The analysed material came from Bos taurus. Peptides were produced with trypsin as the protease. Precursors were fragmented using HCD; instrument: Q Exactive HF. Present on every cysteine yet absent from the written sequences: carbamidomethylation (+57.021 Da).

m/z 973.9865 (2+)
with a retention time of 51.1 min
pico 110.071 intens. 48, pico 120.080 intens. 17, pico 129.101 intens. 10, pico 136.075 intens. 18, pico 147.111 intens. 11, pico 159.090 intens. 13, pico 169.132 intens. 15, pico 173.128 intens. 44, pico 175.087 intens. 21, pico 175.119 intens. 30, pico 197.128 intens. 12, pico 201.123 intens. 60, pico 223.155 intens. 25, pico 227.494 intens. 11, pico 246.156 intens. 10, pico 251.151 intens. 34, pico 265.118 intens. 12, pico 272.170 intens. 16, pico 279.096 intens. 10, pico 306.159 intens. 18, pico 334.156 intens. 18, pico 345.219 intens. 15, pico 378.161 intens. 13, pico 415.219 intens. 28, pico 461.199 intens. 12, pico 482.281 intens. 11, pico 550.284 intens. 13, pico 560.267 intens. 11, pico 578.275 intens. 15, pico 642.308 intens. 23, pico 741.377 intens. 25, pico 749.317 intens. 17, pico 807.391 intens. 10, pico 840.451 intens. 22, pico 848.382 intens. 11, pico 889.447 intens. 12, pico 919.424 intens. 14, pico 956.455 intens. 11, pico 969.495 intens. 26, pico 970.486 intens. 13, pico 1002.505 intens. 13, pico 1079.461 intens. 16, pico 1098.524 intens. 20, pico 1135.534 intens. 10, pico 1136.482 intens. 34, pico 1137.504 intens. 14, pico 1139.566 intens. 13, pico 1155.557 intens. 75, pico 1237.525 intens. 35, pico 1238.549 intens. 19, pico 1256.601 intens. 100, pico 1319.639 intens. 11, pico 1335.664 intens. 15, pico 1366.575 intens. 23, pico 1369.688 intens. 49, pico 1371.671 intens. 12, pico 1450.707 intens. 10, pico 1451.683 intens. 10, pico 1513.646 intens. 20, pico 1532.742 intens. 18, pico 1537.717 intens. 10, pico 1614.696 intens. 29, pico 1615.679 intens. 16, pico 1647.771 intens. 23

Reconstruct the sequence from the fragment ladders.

Precursor at m/z 973.9865 and 2+, hence neutral mass 1945.958 Da.

Series: y; read from: C-terminus; start: water plus a proton (19.018):
y1 175.119: +156.101 = R
y2 246.156: +71.037 = A
y3 345.219: +99.063 = V
y4 482.281: +137.062 = H
y5 642.308: +160.027 = C(+57.02)
y6 741.377: +99.069 = V
y7 840.451: +99.074 = V
y8 969.495: +129.044 = E
y9 1098.524: +129.029 = E
y10 1155.557: +57.033 = G
y11 1256.601: +101.044 = T
y12 1369.688: +113.087 = L/I
y13 1532.742: +163.054 = Y
y14 1647.771: +115.029 = D
Subtract the last y ion from the whole peptide (MH+): 299.19 = a gap, left open

b series from the N-terminal end, starting value H+ (1.007):
b2 201.123: +200.116 = a gap that could be L/I + S, or T + V
b4 415.219: +214.096 = a gap that could be D + V
b5 578.275: +163.056 = Y

b 201.123 plus y 1647.771 differs from the neutral mass plus two protons by 99.08 = V

That gives [200.116]VDYLTGEEVVCHVAR; these steps do not settle the rest. L is written for L/I.

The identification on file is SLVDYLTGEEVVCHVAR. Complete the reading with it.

- SL: calculated 200.116, observed 200.116
Total: 1945.957 Da calculated, 1945.958 Da from the precursor.

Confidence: very strong
Fragment ions: y1 (175.119), y2 (246.156), y3 (345.219), y4 (482.281), y5 (642.308), y6 (741.377), y7 (840.451), y8 (969.495), y9 (1098.524), y10 (1155.557), y11 (1256.601), y12 (1369.688), y13 (1532.742), y14 (1647.771), b2 (201.123), b4 (415.219), b5 (578.275), b5-H2O (560.267), a2 (173.128), a5 (550.284), internal DY (279.096), Imm-H (110.071), Imm-Y (136.075)